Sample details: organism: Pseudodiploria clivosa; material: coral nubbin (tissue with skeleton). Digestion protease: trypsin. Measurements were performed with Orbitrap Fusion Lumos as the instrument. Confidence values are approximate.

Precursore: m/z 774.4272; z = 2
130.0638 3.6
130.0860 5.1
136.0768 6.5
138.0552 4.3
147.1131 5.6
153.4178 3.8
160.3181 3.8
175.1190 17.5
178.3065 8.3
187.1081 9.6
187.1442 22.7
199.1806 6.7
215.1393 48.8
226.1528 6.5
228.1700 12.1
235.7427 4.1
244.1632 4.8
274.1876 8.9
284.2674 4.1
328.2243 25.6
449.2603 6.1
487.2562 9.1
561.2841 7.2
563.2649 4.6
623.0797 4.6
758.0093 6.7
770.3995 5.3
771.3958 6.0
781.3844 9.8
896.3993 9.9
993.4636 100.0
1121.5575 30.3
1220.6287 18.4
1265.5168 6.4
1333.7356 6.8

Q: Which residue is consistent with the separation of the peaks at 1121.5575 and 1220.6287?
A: Taking the difference yields 99.0712, in agreement with valine (V), residue mass 99.0684.

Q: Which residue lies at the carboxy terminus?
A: R, that is, arginine.

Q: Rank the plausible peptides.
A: TLIVKPDNTYEVR 0.99

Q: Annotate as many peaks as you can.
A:
136.0768 → immonium Y
175.1190 → y1
187.1442 → a2
215.1393 → b2
226.1528 → int. KP
228.1700 → int. VK
274.1876 → y2
328.2243 → b3
561.2841 → y9^2
781.3844 → y6
993.4636 → y8
1121.5575 → y9
1220.6287 → y10

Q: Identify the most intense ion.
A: Assignment for m/z 993.4636: y8, i.e. the last 8 residues (PDNTYEVR), charge 1+.